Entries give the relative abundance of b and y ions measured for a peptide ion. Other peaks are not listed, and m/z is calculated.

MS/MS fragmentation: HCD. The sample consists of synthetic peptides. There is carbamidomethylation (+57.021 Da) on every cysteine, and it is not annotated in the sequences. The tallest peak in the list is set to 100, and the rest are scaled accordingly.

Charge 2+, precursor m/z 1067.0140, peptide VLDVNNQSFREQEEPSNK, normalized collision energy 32
* 147.113 4.2 <y1>
* 213.160 5.8 <b2>
* 261.156 16.7 <y2>
* 328.187 25.9 <b3>
* 348.188 6.9 <y3>
* 445.241 100.0 <y4>
* 541.298 1.7 <b5>
* 574.283 13.4 <y5>
* 655.341 3.9 <b6>
* 703.326 6.0 <y6>
* 739.847 1.7 <y12^2>
* 780.376 1.3 <b13^2>
* 783.400 1.8 <b7>
* 796.869 3.0 <y13^2>
* 831.384 1.2 <y7>
* 844.897 1.1 <b14^2>
* 853.890 3.6 <y14^2>
* 870.432 1.0 <b8>
* 903.424 20.9 <y15^2>
* 960.427 3.4 <y8>
* 960.938 7.7 <y16^2>
* 1017.480 3.4 <y17^2>
* 1116.528 5.6 <y9>
* 1173.601 3.0 <b10>
* 1263.596 3.7 <y10>
* 1302.644 3.5 <b11>
* 1350.628 7.3 <y11>
* 1430.702 3.4 <b12>
* 1478.687 1.3 <y12>
* 1559.745 7.4 <b13>
* 1688.787 12.3 <b14>
* 1706.773 1.2 <y14>

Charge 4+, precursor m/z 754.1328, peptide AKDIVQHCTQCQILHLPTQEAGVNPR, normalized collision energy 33
* 175.119 12.2 <y1>
* 200.139 21.3 <b2>
* 272.172 14.0 <y2>
* 315.166 11.9 <b3>
* 328.192 5.1 <b6^2>
* 386.215 17.1 <y3>
* 428.250 5.8 <b4>
* 476.737 4.1 <b8^2>
* 485.283 7.7 <y4>
* 527.319 4.4 <b5>
* 534.775 24.9 <y10^2>
* 542.305 35.5 <y5>
* 591.317 9.5 <y11^2>
* 611.635 8.5 <b15^3>
* 613.342 35.9 <y6>
* 649.329 4.1 <b16^3>
* 655.377 4.8 <b6>
* 659.847 8.2 <y12^2>
* 671.306 4.9 <b11^2>
* 735.335 19.1 <b12^2>
* 742.384 34.4 <y7>
* 791.877 16.1 <b13^2>
* 824.742 3.9 <b21^3>
* 836.960 3.9 <y15^2>
* 848.419 14.4 <b14^2>
* 870.443 17.7 <y8>
* 916.948 18.5 <b15^2>
* 938.797 9.5 <y24^3>
* 971.490 12.6 <y9>
* 973.490 12.0 <b16^2>
* 981.496 8.6 <y25^3>
* 1068.543 100.0 <y10>
* 1180.073 6.1 <y20^2>
* 1181.627 16.6 <y11>
* 1318.686 5.8 <y12>
* 1695.831 3.2 <b14>

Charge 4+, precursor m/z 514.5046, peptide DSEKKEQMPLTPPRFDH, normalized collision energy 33
* 156.077 100.0 <y1>
* 203.066 11.4 <b2>
* 271.104 2.5 <y2>
* 336.167 1.7 <y5^2>
* 359.174 1.8 <b6^2>
* 360.526 19.1 <y9^3>
* 384.693 25.9 <y6^2>
* 404.206 1.4 <y10^3>
* 423.204 4.3 <b7^2>
* 435.217 17.5 <y7^2>
* 488.724 6.8 <b8^2>
* 491.759 4.7 <y8^2>
* 532.605 1.7 <y13^3>
* 540.285 34.0 <y9^2>
* 575.303 6.6 <y14^3>
* 605.805 4.3 <y10^2>
* 618.317 3.4 <y15^3>
* 633.980 2.5 <b16^3>
* 671.326 8.0 <y5>
* 768.379 30.4 <y6>
* 845.400 2.2 <b7>
* 869.426 14.0 <y7>
* 976.440 2.0 <b8>
* 982.510 3.0 <y8>
* 1079.563 1.9 <y9>

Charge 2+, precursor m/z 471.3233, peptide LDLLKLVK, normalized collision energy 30
* 147.113 54.2 <y1>
* 229.118 63.2 <b2>
* 246.181 15.1 <y2>
* 300.726 0.9 <y5^2>
* 342.202 32.4 <b3>
* 357.268 50.8 <y6^2>
* 359.265 22.9 <y3>
* 414.781 45.9 <y7^2>
* 455.286 9.5 <b4>
* 487.360 35.3 <y4>
* 583.381 20.5 <b5>
* 600.444 56.9 <y5>
* 696.465 20.8 <b6>
* 713.528 84.4 <y6>
* 795.534 18.3 <b7>
* 828.555 100.0 <y7>